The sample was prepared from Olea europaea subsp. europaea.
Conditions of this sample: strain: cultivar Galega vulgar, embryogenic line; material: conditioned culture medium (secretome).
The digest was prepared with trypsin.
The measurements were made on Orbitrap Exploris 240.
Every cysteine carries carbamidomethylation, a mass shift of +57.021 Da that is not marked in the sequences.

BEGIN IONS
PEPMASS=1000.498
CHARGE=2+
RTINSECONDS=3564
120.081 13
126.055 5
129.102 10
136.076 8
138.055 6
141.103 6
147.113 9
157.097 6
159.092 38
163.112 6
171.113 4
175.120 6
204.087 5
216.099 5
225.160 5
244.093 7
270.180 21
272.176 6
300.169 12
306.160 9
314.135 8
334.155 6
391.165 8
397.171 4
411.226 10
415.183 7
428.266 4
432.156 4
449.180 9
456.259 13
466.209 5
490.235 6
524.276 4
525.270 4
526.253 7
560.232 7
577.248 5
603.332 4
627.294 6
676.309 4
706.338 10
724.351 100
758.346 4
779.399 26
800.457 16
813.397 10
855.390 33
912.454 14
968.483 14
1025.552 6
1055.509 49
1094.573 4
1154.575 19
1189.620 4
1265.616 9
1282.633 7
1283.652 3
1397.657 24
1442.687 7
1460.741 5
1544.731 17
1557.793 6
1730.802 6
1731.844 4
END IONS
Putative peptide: GVIWFDQVSLMPTDTYK
Conf.: near certain
Modifications: none | Chemical formula: C93H138N20O27S | Bond coverage: 14 of 16 | Precursor neutral mass: 1998.981 Da
Fragment annotation: [(120.081, "imm. F"), (129.102, "a2"), (136.076, "imm. Y"), (147.113, "y1"), (157.097, "b2"), (159.092, "imm. W"), (216.099, "DQ-CO internal"), (244.093, "DQ internal"), (270.180, "b3"), (272.176, "IW-CO internal"), (300.169, "IW internal"), (306.160, "WF-CO internal"), (314.135, "PTD internal"), (334.155, "WF internal"), (411.226, "y3"), (415.183, "PTDT internal"), (428.266, "a4"), (449.180, "WFD internal"), (456.259, "b4"), (526.253, "y4"), (603.332, "b5"), (627.294, "y5"), (706.338, "y6-H2O"), (724.351, "y6"), (855.390, "y7"), (968.483, "y8"), (1055.509, "y9"), (1154.575, "y10"), (1265.616, "y11-NH3"), (1282.633, "y11"), (1397.657, "y12"), (1544.731, "y13"), (1730.802, "y14")]